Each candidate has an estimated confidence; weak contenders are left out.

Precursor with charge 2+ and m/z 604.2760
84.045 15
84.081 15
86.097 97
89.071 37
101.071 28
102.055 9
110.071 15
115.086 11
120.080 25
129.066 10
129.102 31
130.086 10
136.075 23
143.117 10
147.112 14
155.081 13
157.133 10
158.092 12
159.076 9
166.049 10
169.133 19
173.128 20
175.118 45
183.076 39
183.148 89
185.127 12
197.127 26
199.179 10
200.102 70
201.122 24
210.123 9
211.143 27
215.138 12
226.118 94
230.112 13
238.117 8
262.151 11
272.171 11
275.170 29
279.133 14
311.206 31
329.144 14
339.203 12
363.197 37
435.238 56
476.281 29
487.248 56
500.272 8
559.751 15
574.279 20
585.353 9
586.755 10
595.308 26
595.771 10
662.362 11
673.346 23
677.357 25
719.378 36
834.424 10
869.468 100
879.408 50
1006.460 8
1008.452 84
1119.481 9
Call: AQEC[+57.0215]GWITSR, probability 0.99
Chemical formula: C50H78N16O17S
Calculated mass: 1206.5452 Da
Precursor error: -6.4 ppm
Explained intensity: 36%
Backbone bonds with an ion: 8 of 9
Observed mass: 1206.537 Da
Termini: one end was not made by the enzyme
Stretches of unproven order: A1-Q2
Ion assignments:
175.118,y(1)
262.151,y(2)
363.197,y(3)
476.281,y(4)
662.362,y(5)
719.378,y(6)
879.408,y(7)
1008.452,y(8)
200.102,b(2)
329.144,b(3)
158.092,y(1)-NH3
1119.481,y(9)-NH3
559.751,y(9)-H2O++
183.076,b(2)-NH3
84.045,imm(E-H2O)
86.097,imm(L/I)
101.071,imm(Q)
102.055,imm(E)

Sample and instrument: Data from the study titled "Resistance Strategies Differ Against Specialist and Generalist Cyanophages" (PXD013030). Sample conditions: organism: Synechococcus; treatment: cyanophage infection. The peptides result from digestion with trypsin. Acquired on Q Exactive with HCD.